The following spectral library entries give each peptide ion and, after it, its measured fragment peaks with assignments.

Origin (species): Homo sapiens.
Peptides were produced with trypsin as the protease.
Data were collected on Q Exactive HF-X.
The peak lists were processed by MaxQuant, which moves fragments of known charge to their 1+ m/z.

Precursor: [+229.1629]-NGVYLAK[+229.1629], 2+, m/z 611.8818
230.171: 999 (cleaved tag)
1222.760: 816 (prec)
1067.641: 304
500.304: 286 (b3)
663.368: 240 (b4)
376.277: 236 (y1)
401.236: 230 (b2)
447.314: 223 (y2)
445.262: 203
120.081: 203
1345.812: 199
1064.632: 196
758.356: 177
723.463: 162 (y4)
110.072: 157
472.309: 156 (a3)
344.214: 143 (b1)
560.398: 143 (y3)
175.119: 138
776.453: 136 (b5)
1317.818: 113
544.331: 112
645.379: 104
169.134: 94
1205.734: 83
1464.888: 82
1215.767: 76
879.553: 75 (y6)
588.356: 74
847.490: 74 (b6)
173.150: 71
188.160: 70
136.076: 68 (immonium Y)
316.219: 67 (a1)
323.193: 63
635.371: 61 (a4)
954.479: 60
186.153: 53
627.367: 51
993.596: 51
Match confidence: very strong

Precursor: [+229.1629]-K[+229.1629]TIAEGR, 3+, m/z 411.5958
214.729: 999
230.171: 625 (cleaved tag)
1075.654: 615
175.119: 551 (y1)
1232.773: 439 (prec)
379.740: 335
232.141: 271 (y2)
433.298: 269
158.093: 207 (y1-17)
376.276: 147
328.082: 138
116.071: 138
387.287: 128
562.341: 123
436.804: 119 (b4^2)
922.547: 110
489.288: 110
110.071: 103
344.743: 101 (b2^2)
215.114: 90 (y2-17)
112.087: 89 (immonium R-17)
432.223: 79 (y4)
120.081: 79
280.222: 79
666.333: 77
501.325: 66 (b5^2)
330.745: 62
102.055: 61 (immonium E)
401.286: 59 (b3^2)
370.129: 57
294.219: 55 (b1^2)
358.228: 54
623.371: 53
924.537: 50
1260.552: 50
261.512: 47
483.160: 47
758.115: 47
131.207: 47
203.704: 45
Match confidence: very strong